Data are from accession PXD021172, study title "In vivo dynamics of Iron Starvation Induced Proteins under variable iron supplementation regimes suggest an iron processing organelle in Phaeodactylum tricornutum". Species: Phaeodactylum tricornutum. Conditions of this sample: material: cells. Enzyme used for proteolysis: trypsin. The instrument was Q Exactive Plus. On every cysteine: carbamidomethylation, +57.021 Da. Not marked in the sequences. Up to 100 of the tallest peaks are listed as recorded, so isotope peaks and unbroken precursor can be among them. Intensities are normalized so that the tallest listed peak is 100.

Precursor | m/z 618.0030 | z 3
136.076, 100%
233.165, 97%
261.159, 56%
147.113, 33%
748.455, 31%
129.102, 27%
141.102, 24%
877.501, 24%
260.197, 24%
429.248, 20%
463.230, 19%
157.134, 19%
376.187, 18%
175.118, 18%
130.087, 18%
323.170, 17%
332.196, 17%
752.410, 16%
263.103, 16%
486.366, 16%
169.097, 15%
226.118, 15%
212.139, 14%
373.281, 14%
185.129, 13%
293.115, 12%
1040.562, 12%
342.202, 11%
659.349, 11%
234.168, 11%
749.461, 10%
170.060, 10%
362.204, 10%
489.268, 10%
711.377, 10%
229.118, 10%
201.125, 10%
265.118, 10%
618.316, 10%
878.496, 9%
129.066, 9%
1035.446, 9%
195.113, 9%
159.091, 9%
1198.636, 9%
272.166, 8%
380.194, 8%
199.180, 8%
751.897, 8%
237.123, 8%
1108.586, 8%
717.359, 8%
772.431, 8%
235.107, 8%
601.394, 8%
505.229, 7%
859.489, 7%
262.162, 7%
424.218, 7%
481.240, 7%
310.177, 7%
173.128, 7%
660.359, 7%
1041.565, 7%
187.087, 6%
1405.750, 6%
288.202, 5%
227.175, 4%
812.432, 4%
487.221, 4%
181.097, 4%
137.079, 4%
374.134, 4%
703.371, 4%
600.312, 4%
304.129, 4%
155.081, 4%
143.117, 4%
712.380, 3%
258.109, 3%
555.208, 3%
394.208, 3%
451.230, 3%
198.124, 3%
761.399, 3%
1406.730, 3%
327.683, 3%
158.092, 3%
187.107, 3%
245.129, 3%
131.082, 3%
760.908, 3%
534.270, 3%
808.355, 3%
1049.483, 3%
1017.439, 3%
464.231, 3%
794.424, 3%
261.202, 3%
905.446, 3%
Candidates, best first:
  FLAPPQGTYEFDLLIK [high]
Mass error: +2.9 ppm; Cleavages seen: 13 of 15; Taxon: Phaeodactylum tricornutum; Measured neutral mass: 1850.987 Da
Peak identities: y1-H2O at 129.10; y1-NH3 at 130.09; Imm-Y at 136.08; Imm-Y isotope at 137.08; internal-AP-CO at 141.10; y1 at 147.11; internal-LA-CO at 157.13; internal-AP at 169.10; internal-LA at 185.13; internal-PP at 195.11; internal-PQ-CO at 198.12; internal-LL-CO at 199.18; internal-DL-CO at 201.13; internal-PQ at 226.12; internal-LL at 227.18; internal-DL at 229.12; a2 at 233.17; a2 isotope at 234.17; internal-FD-CO at 235.11; internal-TY-CO at 237.12; y2 at 260.20; b2 at 261.16; y2 isotope at 261.20; b2 isotope at 262.16; internal-FD at 263.10; internal-TY at 265.12; internal-YE at 293.12; internal-PPQ at 323.17; b3 at 332.20; internal-DLL at 342.20; y3 at 373.28; internal-FDL at 376.19; internal-PPQG at 380.19; internal-APPQ at 394.21; b4 at 429.25; internal-PPQGT at 481.24; y4 at 486.37; internal-FDLL at 489.27; internal-EFDL at 505.23; internal-YEFD at 555.21; y5 at 601.39; y12-H2O 2+ at 703.37; b7 at 711.38; b7 isotope at 712.38; y6 at 748.46; y6 isotope at 749.46; y13-H2O 2+ at 751.90; y13 2+ at 760.91; b8-H2O at 794.42; b8 at 812.43; y7-H2O at 859.49; y7 at 877.50; y8 at 1040.56; y8 isotope at 1041.57; y10 at 1198.64; y12-H2O at 1405.75; y12-NH3 at 1406.73